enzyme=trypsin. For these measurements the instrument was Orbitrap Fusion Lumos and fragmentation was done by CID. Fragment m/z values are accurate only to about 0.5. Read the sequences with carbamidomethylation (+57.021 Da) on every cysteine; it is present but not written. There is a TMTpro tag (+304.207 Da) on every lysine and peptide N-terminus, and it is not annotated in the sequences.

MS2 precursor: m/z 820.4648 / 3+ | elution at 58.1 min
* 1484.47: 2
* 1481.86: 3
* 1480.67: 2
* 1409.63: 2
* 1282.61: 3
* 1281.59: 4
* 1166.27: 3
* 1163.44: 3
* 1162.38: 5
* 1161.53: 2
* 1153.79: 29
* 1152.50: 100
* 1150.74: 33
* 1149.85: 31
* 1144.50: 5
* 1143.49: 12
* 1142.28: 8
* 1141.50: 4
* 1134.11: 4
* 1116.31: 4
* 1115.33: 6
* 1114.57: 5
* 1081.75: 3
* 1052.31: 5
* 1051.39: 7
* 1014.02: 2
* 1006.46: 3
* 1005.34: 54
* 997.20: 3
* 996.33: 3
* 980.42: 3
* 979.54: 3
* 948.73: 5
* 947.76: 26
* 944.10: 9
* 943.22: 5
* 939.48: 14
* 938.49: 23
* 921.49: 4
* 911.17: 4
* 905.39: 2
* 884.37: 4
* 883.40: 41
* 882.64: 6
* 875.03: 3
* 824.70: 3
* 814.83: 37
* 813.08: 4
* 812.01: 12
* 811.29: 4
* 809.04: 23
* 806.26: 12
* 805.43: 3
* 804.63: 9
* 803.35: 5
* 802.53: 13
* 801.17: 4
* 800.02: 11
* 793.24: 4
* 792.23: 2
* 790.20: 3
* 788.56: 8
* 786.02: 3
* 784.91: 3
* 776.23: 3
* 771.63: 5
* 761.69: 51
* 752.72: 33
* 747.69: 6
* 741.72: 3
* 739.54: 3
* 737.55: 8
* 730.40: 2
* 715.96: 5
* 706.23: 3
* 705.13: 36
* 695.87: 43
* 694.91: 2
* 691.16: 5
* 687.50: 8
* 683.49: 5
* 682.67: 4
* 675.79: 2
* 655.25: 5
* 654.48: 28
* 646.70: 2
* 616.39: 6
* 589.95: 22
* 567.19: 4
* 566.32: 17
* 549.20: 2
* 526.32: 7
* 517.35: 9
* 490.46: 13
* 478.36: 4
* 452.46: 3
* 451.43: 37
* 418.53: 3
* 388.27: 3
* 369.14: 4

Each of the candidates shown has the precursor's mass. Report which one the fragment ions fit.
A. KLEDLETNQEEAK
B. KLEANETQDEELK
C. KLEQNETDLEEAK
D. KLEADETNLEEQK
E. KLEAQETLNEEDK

E.

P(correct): 99%
Fragment matches:
* 451.43 = y1
* 452.46 = y1 isotope
* 490.46 = b3^2+
* 566.32 = y2
* 567.19 = y2 isotope
* 589.95 = b5^2+
* 654.48 = b6^2+
* 705.13 = b7^2+
* 737.55 = b1
* 752.72 = b8-18^2+
* 761.69 = b8^2+
* 814.83 = precursor-18^3+
* 883.40 = b10^2+
* 938.49 = y5
* 939.48 = y5 isotope
* 947.76 = b11^2+
* 979.54 = b3
* 1005.34 = b12^2+
* 1150.74 = a5
* 1152.50 = y7
* 1281.59 = y8
* 1282.61 = y8 isotope
* 1409.63 = y9
* 1480.67 = y10